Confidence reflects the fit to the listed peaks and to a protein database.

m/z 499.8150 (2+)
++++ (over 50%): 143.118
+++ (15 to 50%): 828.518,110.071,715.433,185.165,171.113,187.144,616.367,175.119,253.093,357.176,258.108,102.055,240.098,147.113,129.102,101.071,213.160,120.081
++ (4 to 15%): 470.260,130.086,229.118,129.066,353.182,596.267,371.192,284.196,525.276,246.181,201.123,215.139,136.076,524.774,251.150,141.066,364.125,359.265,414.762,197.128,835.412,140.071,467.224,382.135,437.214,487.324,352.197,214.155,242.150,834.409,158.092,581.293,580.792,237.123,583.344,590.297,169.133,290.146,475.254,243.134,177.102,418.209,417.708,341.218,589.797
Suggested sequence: AVIVEQLVK
Estimated probability: 0.99
Also possible: none
Modified residues: none | Matched intensity: 49% | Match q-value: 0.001 | From protein: DNA topoisomerase 2 (Bm5019, A0A0J9XU95) | Protein positions: 1121-1129 | Organism: Brugia malayi | Measured neutral mass: 997.615 Da | Order taken from the database: A1-V2
Peak annotations:
101.071 Imm-Q
102.055 Imm-E
129.102 y1-18
130.086 y1-17
143.118 a2
147.113 y1
171.113 b2
246.181 y2
284.196 b3
341.218 QLV internal
353.182 EQL-18 internal
357.176 VEQ internal
359.265 y3
371.192 EQL internal
414.762 y7^2
470.260 IVEQ internal
487.324 y4
616.367 y5
715.433 y6
828.518 y7

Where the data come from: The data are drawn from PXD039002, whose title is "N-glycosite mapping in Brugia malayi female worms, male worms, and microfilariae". The material is from Brugia malayi. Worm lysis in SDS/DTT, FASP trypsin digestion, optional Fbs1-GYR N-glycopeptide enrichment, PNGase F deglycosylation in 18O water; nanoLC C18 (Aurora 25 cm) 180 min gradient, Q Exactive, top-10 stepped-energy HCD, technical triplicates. Proteolysis: trypsin. These are HCD spectra acquired on Q Exactive.